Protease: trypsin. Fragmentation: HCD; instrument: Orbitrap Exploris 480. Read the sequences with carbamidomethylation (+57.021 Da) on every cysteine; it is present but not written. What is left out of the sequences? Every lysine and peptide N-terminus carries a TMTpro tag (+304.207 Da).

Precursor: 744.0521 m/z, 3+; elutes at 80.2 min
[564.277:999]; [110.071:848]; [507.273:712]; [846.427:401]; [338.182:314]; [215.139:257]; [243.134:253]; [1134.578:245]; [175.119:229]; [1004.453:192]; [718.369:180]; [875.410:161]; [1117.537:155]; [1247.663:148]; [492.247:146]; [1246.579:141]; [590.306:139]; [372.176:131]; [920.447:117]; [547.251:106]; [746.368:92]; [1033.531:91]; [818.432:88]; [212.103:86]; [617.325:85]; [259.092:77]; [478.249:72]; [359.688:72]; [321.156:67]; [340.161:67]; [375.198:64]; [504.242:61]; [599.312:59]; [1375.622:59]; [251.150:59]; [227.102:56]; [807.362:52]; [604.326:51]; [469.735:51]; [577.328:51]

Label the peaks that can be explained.
y1: 175.12
y2: 338.18
y4: 564.28
y6: 807.36
y7: 920.45
y8: 1033.53
y9: 1134.58
y10: 1247.66
b2: 507.27
b3: 604.33
b4: 718.37
b5: 846.43
b6^2: 492.25
b8^2: 599.31
y2-NH3: 321.16
y4-NH3: 547.25
b8-H2O^2: 590.31
a5: 818.43
PN internal: 212.10
LT internal: 215.14
PE internal: 227.10
HL internal: 251.15
PNQ internal: 340.16
imm H: 110.07

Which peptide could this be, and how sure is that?
SDPNQHLTIIQDPEYR (almost certain)

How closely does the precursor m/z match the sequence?
The expected m/z is 744.0523, making the error -0.3 ppm.

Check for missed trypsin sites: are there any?
No, none.